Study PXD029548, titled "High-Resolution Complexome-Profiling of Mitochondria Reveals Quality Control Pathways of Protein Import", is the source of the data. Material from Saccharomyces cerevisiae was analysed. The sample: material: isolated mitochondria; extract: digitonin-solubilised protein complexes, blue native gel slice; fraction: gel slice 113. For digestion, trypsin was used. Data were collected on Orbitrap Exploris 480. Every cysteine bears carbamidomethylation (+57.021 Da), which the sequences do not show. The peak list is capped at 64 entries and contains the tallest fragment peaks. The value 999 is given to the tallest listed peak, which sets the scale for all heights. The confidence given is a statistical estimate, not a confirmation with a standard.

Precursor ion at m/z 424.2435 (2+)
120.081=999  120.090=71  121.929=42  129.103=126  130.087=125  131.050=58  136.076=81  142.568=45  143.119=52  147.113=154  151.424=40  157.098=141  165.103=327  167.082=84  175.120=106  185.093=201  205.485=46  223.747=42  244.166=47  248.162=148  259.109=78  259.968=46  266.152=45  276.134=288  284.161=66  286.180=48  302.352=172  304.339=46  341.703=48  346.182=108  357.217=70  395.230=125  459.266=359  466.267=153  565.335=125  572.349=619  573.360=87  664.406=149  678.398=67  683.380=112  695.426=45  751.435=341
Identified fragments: immonium F at 120.081, y1 at 175.120, b2-NH3 at 259.109, b2 at 276.134, y3 at 346.182, y4 at 459.266, y5 at 572.349, y6-NH3 at 683.380
Peptide: FQILNGR (confidence 95%)
Modifications: none
Calculated monoisotopic mass: 846.4712 Da
Cleavages seen: 4 of 6
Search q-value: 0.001